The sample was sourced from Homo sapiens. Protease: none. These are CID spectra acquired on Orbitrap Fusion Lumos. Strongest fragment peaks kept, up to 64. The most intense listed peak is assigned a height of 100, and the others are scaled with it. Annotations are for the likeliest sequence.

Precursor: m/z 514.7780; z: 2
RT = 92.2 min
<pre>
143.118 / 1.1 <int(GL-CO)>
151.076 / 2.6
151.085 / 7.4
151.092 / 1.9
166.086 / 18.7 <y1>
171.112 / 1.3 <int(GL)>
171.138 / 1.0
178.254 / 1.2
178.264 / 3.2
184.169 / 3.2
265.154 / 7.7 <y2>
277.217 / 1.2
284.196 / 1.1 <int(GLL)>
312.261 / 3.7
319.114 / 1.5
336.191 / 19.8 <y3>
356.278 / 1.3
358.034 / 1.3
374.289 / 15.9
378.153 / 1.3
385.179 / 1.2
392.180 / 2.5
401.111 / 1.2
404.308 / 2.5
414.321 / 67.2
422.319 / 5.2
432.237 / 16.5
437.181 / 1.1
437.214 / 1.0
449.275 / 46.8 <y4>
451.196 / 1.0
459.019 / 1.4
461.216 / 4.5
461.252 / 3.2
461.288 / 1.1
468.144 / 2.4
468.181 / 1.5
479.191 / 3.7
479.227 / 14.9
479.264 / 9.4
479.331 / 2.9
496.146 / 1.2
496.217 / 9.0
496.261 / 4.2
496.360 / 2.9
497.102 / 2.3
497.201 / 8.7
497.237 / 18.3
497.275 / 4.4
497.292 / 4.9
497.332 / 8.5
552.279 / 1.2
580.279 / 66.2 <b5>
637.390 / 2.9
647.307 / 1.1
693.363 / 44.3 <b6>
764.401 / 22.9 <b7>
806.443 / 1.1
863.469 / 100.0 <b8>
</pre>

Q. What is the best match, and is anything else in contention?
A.
1) VYM[+15.9949]GLLAVF (prob. 0.99)

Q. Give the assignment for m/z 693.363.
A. m/z 693.363 is labelled b6, which refers to the first 6 residues (VYMGLL), charge 1+.

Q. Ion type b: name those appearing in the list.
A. b5, b6, b7 and b8.

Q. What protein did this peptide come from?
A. UDP-N-acetylglucosamine--dolichyl-phosphate N-acetylglucosaminephosphotransferase (DPAGT1, Q9H3H5), residues 171 to 179.

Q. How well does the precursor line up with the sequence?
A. The calculated m/z equals 514.7779; accordingly, the error equals +0.2 ppm.